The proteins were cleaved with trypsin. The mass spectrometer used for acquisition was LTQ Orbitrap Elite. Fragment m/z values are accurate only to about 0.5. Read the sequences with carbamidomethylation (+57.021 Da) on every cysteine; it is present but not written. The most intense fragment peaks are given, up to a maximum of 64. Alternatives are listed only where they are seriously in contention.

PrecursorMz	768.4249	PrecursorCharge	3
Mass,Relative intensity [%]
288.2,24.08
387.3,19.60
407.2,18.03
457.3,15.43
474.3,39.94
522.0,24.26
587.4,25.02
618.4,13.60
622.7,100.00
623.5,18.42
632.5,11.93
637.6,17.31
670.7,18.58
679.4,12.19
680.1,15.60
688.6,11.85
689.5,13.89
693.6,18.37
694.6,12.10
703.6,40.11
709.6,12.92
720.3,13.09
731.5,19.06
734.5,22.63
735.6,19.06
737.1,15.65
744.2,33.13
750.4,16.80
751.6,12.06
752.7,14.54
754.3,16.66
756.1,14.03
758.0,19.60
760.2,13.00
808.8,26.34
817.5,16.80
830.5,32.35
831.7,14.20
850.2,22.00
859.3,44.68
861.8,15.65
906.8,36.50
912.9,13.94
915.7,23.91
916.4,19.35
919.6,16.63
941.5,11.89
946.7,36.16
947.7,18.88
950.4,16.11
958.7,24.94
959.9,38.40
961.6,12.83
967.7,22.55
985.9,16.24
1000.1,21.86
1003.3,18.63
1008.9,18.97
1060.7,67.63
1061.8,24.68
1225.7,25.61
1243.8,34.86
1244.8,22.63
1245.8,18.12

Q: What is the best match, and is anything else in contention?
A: RFQSVLVTEPTVEETISVLR 0.99

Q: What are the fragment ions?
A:
288.2 y2
387.3 y3
474.3 y4
587.4 y5
688.6 y6
817.5 y7
946.7 y8
1243.8 y11
622.7 y11 2+
618.4 b5
731.5 b6
830.5 b7
1060.7 b9
679.4 b12 2+
744.2 b13 2+
808.8 b14 2+
859.3 b15 2+
915.7 b16 2+
1008.9 b18 2+
1225.7 y11-H2O
906.8 b16-H2O 2+
831.7 b7 isotope
947.7 y8 isotope
1061.8 b9 isotope
1244.8 y11 isotope

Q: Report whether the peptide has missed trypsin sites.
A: Uncut after R1; total 1.

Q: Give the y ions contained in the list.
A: y2, y3, y4, y5, y6, y7, y8 and y11.

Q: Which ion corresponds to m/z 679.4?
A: At m/z 679.4 the ion is b12 2+, which denotes the first 12 residues (RFQSVLVTEPTV), charge 2+.